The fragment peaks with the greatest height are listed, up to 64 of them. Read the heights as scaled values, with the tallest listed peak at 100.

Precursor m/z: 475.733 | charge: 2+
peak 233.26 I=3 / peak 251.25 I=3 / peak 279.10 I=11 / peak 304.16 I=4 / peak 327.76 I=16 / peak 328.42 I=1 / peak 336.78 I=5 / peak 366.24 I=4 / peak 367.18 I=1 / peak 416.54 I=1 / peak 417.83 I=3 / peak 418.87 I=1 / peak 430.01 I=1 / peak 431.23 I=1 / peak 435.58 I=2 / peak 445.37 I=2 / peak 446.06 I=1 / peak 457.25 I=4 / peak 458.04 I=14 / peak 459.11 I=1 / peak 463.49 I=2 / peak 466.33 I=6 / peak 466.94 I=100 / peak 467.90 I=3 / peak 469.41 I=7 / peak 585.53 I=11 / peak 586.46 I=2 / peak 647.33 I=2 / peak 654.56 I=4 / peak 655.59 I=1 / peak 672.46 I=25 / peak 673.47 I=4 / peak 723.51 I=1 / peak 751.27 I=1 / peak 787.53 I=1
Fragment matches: 304.16: y2+ +ER; 585.53: y5+ +PAI; 672.46: y6+ +S; 336.78: y6++; 279.10: b2+ +YD; 366.24: b3+ +S; 647.33: b6+ +PAI; 654.56: y6-H2O+; 327.76: y6-H2O++; 251.25: a2+; 466.94: prec-H2O++; 586.46: y5+ iso1; 655.59: y6-H2O+ iso1; 673.47: y6+ iso1
Best hit: YDSPAIER (almost certain)
Mods: none
Formula: C41H63N11O15
Share of listed intensity explained: 76%
Backbone bonds with an ion: 3 of 7
Protein match: Beta-glucosidase (SAMN02745229_01025, A0A1M5WEZ6)
Position in protein: 28-35

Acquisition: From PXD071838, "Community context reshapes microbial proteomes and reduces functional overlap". The digest was prepared with trypsin. Method used for fragmentation: CID. Fragment m/z values are accurate only to about 0.5.